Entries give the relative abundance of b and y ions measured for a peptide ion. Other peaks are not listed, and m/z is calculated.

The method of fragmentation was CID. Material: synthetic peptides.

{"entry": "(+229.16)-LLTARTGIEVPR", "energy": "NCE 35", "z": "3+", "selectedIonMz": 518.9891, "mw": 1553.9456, "productMz": [175.119, 272.172, 307.187, 335.698, 343.254, 371.240, 392.766, 443.290, 456.338, 471.800, 500.283, 528.342, 550.315, 557.386, 592.864, 606.857, 613.367, 628.423, 642.398, 670.388, 690.924, 771.436], "y": [60, 100, 10, 20, 80, 430, 270, 30, 110, 20, 280, 60, 50, 100, 999, 160, 70, 200, 569, 180, 190, 210], "label": ["y1", "y2", "y5++", "y6++", "b1", "y3", "b5++", "b6++", "b2", "b7++", "y4", "b8++", "y10++", "b3", "b9++", "y11++", "y5", "b4", "b10++", "y6", "b11++", "y7"]}

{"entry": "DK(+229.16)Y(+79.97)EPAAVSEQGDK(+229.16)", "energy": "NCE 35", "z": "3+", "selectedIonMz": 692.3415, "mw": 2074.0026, "productMz": [338.695, 376.276, 403.216, 423.186, 446.732, 471.712, 473.292, 491.303, 496.267, 507.231, 531.785, 542.749, 548.324, 567.304, 592.284, 615.830, 635.800, 676.383, 680.351, 700.321, 716.322, 764.350, 792.861, 801.866, 805.425, 845.364, 850.374, 892.457, 942.417, 991.526, 1013.454, 1062.563, 1084.491, 1183.560, 1270.592, 1399.634], "y": [60, 230, 40, 10, 180, 10, 50, 180, 180, 80, 230, 240, 589, 20, 999, 160, 370, 450, 190, 110, 30, 669, 180, 20, 130, 140, 160, 549, 20, 90, 180, 20, 110, 170, 10, 10], "label": ["y4++", "y1", "y5++", "b4++", "y6++", "b5++", "b2", "y2", "y7++", "b6++", "y8++", "b7++", "y3", "y9++", "b8++", "y10++", "b9++", "y4", "y11++", "b10++", "b3", "b11++", "b12++", "y12++", "y5", "b4", "b13++", "y6", "b5", "y7", "b6", "y8", "b7", "b8", "b9", "b10"]}

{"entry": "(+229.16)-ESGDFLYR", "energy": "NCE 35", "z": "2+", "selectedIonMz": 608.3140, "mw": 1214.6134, "productMz": [175.119, 338.182, 359.213, 446.245, 451.266, 503.266, 598.335, 618.293, 713.362, 765.362, 770.383, 857.415, 878.446, 1041.509], "y": [30, 20, 110, 30, 20, 40, 959, 999, 10, 250, 40, 150, 410, 180], "label": ["y1", "y2", "b1", "b2", "y3", "b3", "y4", "b4", "y5", "b5", "y6", "y7", "b6", "b7"]}

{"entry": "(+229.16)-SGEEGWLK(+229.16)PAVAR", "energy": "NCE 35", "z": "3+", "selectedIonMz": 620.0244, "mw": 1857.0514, "productMz": [175.119, 246.156, 317.202, 345.224, 374.224, 416.262, 435.790, 492.332, 503.266, 513.314, 585.371, 613.882, 632.309, 673.379, 678.404, 689.330, 721.906, 742.925, 757.424, 771.435, 806.959, 842.477, 870.572, 875.410, 983.656, 988.494, 1226.757], "y": [30, 20, 50, 20, 30, 20, 80, 120, 240, 480, 80, 300, 250, 999, 200, 180, 20, 30, 200, 210, 430, 809, 100, 150, 60, 90, 10], "label": ["y1", "y2", "b1", "y3", "b2", "y4", "y6++", "y7++", "b3", "y5", "y8++", "y9++", "b4", "b8++", "y10++", "b5", "b9++", "y11++", "b10++", "y12++", "b11++", "b12++", "y6", "b6", "y7", "b7", "y9"]}

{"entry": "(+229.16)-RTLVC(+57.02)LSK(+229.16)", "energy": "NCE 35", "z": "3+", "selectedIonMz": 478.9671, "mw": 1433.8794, "productMz": [193.639, 232.158, 244.163, 300.705, 350.239, 368.715, 376.276, 386.271, 430.255, 463.308, 486.797, 487.319, 530.313, 576.392, 600.403, 699.471, 736.422, 835.491, 859.502, 948.575, 972.586, 1059.618], "y": [38, 19, 77, 115, 135, 19, 403, 38, 672, 999, 96, 115, 77, 500, 58, 96, 269, 38, 38, 38, 19, 19], "label": ["b1++", "y2++", "b2++", "b3++", "b4++", "y4++", "y1", "b1", "b5++", "y2", "b6++", "b2", "b7++", "y3", "b3", "b4", "y4", "y5", "b5", "y6", "b6", "b7"]}

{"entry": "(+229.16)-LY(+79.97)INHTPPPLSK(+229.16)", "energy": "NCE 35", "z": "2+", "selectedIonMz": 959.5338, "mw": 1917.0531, "productMz": [343.254, 376.276, 463.308, 574.789, 576.392, 586.284, 610.353, 623.315, 666.896, 671.842, 673.445, 699.368, 770.497, 771.900, 788.410, 813.411, 867.550, 950.470, 968.598, 1051.517, 1105.657, 1148.570, 1219.700, 1332.784, 1455.760, 1542.792], "y": [50, 380, 30, 20, 10, 90, 10, 20, 10, 60, 110, 20, 110, 20, 80, 120, 869, 999, 70, 120, 30, 20, 40, 10, 30, 80], "label": ["b1", "y1", "y2", "b7++", "y3", "b2", "y9++", "b8++", "y10++", "b9++", "y4", "b3", "y5", "b11++", "y11++", "b4", "y6", "b5", "y7", "b6", "y8", "b7", "y9", "y10", "b10", "b11"]}

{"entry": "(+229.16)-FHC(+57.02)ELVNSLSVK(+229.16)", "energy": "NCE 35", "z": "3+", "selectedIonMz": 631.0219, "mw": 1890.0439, "productMz": [337.668, 376.276, 377.239, 381.750, 402.189, 438.771, 458.731, 475.344, 488.305, 508.265, 514.298, 544.847, 562.376, 565.287, 608.803, 609.369, 665.345, 674.328, 675.460, 689.384, 708.861, 757.914, 758.395, 762.492, 803.371, 876.535, 916.455, 975.604, 1015.523, 1129.566], "y": [30, 589, 130, 20, 170, 40, 450, 450, 10, 559, 70, 60, 999, 549, 440, 360, 190, 30, 200, 50, 320, 819, 370, 150, 60, 250, 50, 50, 120, 10], "label": ["b3++", "y1", "b1", "y5++", "b4++", "y6++", "b5++", "y2", "y7++", "b6++", "b2", "y8++", "y3", "b7++", "b8++", "y9++", "b9++", "b3", "y4", "y10++", "b10++", "y11++", "b11++", "y5", "b4", "y6", "b5", "y7", "b6", "b7"]}

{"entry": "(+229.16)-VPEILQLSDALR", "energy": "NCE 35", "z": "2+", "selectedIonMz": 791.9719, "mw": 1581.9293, "productMz": [329.239, 359.240, 555.334, 561.299, 627.856, 668.418, 674.383, 781.502, 802.442, 909.561, 915.526, 1022.645, 1028.610, 1109.677, 1157.652, 1224.704, 1254.705, 1295.741, 1408.825], "y": [290, 120, 70, 20, 40, 50, 30, 30, 20, 40, 50, 30, 70, 10, 10, 130, 999, 20, 30], "label": ["b1", "y3", "b3", "y5", "y11++", "b4", "y6", "b5", "y7", "b6", "y8", "b7", "y9", "b8", "y10", "b9", "y11", "b10", "b11"]}

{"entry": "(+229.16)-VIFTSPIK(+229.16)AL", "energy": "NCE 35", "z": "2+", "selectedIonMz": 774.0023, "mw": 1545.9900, "productMz": [329.239, 429.287, 442.323, 560.397, 589.391, 672.936, 673.481, 690.439, 708.455, 770.534, 777.471, 857.566, 958.613, 987.608, 1105.682, 1218.766], "y": [589, 30, 599, 330, 410, 939, 440, 390, 999, 30, 60, 559, 579, 110, 819, 909], "label": ["b1", "y6++", "b2", "y3", "b3", "b8++", "y4", "b4", "b9++", "y5", "b5", "y6", "y7", "b7", "y8", "y9"]}

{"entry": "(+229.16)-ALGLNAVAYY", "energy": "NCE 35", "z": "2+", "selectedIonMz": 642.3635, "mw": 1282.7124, "productMz": [345.145, 416.182, 515.250, 584.397, 586.287, 698.440, 769.477, 868.545, 939.582, 1102.646], "y": [317, 146, 49, 24, 24, 24, 122, 414, 999, 24], "label": ["y2", "y3", "y4", "b4", "y5", "b5", "b6", "b7", "b8", "b9"]}

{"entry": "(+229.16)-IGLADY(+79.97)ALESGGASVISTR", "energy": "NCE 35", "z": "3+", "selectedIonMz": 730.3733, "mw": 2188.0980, "productMz": [276.167, 331.695, 343.254, 363.199, 367.214, 400.276, 467.751, 476.283, 513.360, 532.273, 575.351, 584.397, 588.815, 624.333, 662.383, 699.424, 733.420, 745.848, 790.442, 803.361, 838.880, 847.463, 895.422, 923.933, 934.495, 942.453, 1013.491, 1063.538, 1126.575, 1176.622, 1255.617], "y": [107, 36, 89, 517, 18, 54, 36, 999, 54, 71, 375, 125, 143, 89, 749, 232, 36, 36, 428, 36, 18, 464, 54, 54, 303, 143, 535, 107, 321, 18, 178], "label": ["y2", "y6++", "b1", "y3", "y7++", "b2", "y10++", "y4", "b3", "y11++", "y5", "b4", "y12++", "y13++", "y6", "b5", "y7", "y14++", "y8", "y15++", "y16++", "y9", "y17++", "y18++", "y10", "b6", "b7", "y11", "b8", "y12", "b9"]}

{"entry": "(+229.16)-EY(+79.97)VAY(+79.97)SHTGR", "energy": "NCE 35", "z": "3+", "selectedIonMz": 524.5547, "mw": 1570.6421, "productMz": [175.119, 232.140, 235.627, 279.143, 333.188, 359.213, 400.658, 436.177, 470.247, 485.711, 557.279, 602.242, 607.226, 620.238, 670.762, 699.273, 701.311, 772.348, 800.309, 871.346, 970.414, 1015.378, 1102.410], "y": [380, 170, 130, 280, 480, 190, 699, 490, 490, 999, 649, 230, 110, 170, 240, 340, 470, 939, 220, 60, 40, 210, 50], "label": ["y1", "y2", "y4++", "y5++", "y3", "b1", "y6++", "y7++", "y4", "y8++", "y5", "b2", "y9++", "b7++", "b8++", "b9++", "b3", "b4", "y6", "y7", "y8", "b5", "b6"]}

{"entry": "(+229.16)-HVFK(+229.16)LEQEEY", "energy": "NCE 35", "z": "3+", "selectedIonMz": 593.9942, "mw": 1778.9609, "productMz": [182.081, 311.124, 367.229, 440.166, 466.298, 485.816, 542.358, 568.225, 606.879, 657.843, 670.908, 707.377, 735.429, 799.951, 810.352], "y": [79, 26, 53, 26, 79, 263, 368, 79, 447, 53, 657, 26, 999, 552, 26], "label": ["y1", "y2", "b1", "y3", "b2", "b4++", "b5++", "y4", "b6++", "y8++", "b7++", "y9++", "b8++", "b9++", "y6"]}

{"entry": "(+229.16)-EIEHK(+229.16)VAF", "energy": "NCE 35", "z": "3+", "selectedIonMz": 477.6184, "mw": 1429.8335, "productMz": [166.086, 237.123, 336.192, 369.703, 415.758, 548.332, 597.866, 601.339, 633.385, 693.450], "y": [125, 62, 62, 624, 125, 999, 187, 312, 187, 125], "label": ["y1", "y2", "y3", "b4++", "y5++", "b5++", "b6++", "b3", "b7++", "y4"]}